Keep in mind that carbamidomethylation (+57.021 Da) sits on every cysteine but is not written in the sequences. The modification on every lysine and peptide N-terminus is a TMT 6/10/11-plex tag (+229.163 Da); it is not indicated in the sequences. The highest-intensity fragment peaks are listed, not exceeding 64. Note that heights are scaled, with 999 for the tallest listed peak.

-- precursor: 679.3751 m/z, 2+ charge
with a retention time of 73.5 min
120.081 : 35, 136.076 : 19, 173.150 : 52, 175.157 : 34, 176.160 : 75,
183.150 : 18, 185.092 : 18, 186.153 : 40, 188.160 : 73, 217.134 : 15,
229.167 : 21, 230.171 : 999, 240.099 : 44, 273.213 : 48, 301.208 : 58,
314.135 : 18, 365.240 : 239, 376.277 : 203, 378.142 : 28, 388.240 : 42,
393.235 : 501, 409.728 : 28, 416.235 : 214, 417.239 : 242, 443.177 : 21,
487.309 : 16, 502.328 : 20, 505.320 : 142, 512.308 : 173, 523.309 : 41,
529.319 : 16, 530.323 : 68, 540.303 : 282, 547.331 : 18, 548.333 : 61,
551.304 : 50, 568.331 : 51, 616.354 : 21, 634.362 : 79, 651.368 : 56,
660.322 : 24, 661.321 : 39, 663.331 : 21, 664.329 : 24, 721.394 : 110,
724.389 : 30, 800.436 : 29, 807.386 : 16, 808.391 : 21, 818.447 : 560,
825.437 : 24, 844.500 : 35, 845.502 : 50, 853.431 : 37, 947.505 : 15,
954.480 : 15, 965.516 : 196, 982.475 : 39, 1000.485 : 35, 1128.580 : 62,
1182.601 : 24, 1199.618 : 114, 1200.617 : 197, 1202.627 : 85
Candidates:
1. YFPSEEK (0.99)
PTMs: only the fixed ones; Error: +1.9 ppm; Explained intensity: 64%; Backbone bonds with an ion: 6 of 6; Protein: 2-oxoglutarate dehydrogenase, mitochondrial (KGD1, P20967); Species: Saccharomyces cerevisiae; Observed mass: 1356.736 Da; Stretches of unproven order: none
Assigned peaks:
120.081	F immonium
136.076	Y immonium
185.092	internal PS
230.171	intact tag
314.135	internal PSE
365.240	a1+
376.277	y1+
393.235	b1+
409.728	y5++
443.177	internal PSEE
487.309	y2-H2O+
505.320	y2+
512.308	a2+
540.303	b2+
616.354	y3-H2O+
634.362	y3+
721.394	y4+
724.389	b4+
800.436	y5-H2O+
818.447	y5+
825.437	a5+
853.431	b5+
947.505	y6-H2O+
954.480	a6+
965.516	y6+
982.475	b6+

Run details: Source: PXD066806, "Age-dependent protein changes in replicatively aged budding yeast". Sample organism: Saccharomyces cerevisiae. The study asks which nuclear proteins change in abundance in the earliest stages of replicative aging in budding yeast. Nuclei from young daughter cells (about 0-2 generations) and moderately aged mother cells (about 6-7 generations) from mini-chemostat aging devices were compared by TMT proteomics, with 5 biological replicates per group multiplexed together. Sample conditions: strain: BY4743 (diploid); material: isolated nuclei. Proteins were cut into peptides with trypsin. The mass spectrometer used for acquisition was Q Exactive.